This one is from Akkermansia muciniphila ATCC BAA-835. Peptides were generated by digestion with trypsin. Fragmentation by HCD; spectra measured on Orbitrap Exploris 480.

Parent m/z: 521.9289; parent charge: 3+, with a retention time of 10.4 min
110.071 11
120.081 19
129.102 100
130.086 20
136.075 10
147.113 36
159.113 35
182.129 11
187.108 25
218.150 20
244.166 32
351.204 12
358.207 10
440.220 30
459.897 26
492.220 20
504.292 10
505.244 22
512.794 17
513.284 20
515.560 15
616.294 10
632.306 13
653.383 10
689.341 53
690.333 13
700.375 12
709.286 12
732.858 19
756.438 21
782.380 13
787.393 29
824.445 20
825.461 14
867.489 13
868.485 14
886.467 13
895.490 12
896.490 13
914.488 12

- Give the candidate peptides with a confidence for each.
  #1 VSPQEHVSNEVNPK (0.99)

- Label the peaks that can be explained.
  110.071 is imm H | 129.102 is y1-H2O | 130.086 is y1-NH3 | 147.113 is y1 | 159.113 is a2 | 187.108 is b2 | 244.166 is y2 | 358.207 is y3 | 459.897 is y12^3 | 492.220 is int(PQEH) | 632.306 is y11-NH3^2 | 689.341 is y12^2 | 732.858 is y13^2 | 787.393 is y7 | 886.467 is y8